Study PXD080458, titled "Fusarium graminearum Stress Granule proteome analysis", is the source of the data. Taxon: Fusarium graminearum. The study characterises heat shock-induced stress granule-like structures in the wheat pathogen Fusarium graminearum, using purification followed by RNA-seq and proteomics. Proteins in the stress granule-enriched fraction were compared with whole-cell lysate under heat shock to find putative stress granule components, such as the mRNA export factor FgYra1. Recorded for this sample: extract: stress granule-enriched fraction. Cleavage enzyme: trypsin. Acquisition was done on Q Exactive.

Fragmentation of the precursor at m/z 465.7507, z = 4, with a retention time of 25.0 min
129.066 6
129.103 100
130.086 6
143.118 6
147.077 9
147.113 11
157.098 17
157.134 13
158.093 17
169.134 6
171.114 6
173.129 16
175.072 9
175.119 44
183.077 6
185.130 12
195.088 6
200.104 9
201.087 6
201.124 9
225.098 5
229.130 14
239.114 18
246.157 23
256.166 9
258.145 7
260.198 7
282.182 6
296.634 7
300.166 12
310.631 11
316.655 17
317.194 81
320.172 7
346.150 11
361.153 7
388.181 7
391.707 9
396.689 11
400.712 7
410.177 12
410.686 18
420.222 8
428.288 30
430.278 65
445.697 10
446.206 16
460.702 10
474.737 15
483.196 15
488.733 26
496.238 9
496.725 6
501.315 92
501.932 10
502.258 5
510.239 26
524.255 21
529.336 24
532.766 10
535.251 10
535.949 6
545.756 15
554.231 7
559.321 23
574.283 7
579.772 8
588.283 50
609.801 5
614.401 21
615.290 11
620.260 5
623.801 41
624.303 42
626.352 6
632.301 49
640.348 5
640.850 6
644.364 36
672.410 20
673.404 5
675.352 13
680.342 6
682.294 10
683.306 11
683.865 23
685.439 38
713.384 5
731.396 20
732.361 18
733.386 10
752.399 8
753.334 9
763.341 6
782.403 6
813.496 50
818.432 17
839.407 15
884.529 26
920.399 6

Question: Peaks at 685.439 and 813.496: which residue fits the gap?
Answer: Difference 128.057, in line with glutamine (Q) (residue mass 128.059).

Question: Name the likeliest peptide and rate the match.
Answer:
1. GVVTHSSGNHAQALALAAR, 0.99

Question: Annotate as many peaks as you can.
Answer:
a2 129.103
internal-SS-CO 147.077
b2 157.098
internal-AL-CO 157.134
y1-NH3 158.093
internal-VT-CO 173.129
internal-SS 175.072
y1 175.119
internal-AL 185.130
internal-AQ 200.104
internal-VT 201.124
internal-HS 225.098
y2-NH3 229.130
internal-TH 239.114
y2 246.157
b3 256.166
y3-NH3 300.166
y3 317.194
y4 430.278
b10++ 488.733
y5 501.315
y15+++ 501.932
b11++ 524.255
b12-NH3++ 579.772
b12++ 588.283
y6 614.401
b13-NH3++ 615.290
b13++ 623.801
b13++ isotope 624.303
y13++ 640.348
y13++ isotope 640.850
y14-NH3++ 675.352
b14++ 680.342
y14++ 683.865
y7 685.439
y15++ 752.399
y8 813.496
b9 839.407
y9 884.529

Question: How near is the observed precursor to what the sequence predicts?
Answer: The deviation from the calculated m/z of 465.7513 is -1.3 ppm.

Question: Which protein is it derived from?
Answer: Tryptophan synthase beta chain-like PALP domain-containing protein (FUG_LOCUS35182, A0A2H3FTP3, Gibberella zeae), residues 107 to 125.